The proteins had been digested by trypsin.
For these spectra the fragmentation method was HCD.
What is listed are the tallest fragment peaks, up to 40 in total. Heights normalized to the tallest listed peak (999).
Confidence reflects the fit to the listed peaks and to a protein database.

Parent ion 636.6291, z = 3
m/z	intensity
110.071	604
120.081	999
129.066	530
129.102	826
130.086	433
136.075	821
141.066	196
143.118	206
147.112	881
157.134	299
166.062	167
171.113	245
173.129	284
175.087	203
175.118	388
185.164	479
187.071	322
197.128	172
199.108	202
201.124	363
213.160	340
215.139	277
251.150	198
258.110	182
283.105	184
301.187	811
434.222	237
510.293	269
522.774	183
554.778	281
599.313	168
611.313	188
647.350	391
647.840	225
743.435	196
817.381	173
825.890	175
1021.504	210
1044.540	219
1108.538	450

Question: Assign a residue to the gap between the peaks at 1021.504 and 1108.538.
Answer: The separation is 87.034, consistent with serine (S) at residue mass 87.032.

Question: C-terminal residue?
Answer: The residue is lysine (K).

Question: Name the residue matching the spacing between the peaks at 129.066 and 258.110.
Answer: The match is glutamate (E): gap 129.044, residue mass 129.043.

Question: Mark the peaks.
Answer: 147.112 is y1, 129.102 is y1-H2O, 136.075 is Y immonium, 110.071 is H immonium, 129.066 is b2, 1108.538 is y9, 130.086 is y1-NH3, 647.350 is y5, 554.778 is y9(2+), 510.293 is y4, 1044.540 is y9-CH4SO, 1021.504 is y8, 611.313 is y10(2+), 522.774 is y9-CH4SO(2+), 258.110 is b3, 825.890 is y14(2+), 817.381 is y14-NH3(2+)

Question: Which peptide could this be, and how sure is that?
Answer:
  AGEGNEEISNM[Oxidation]IHSYIK - 99%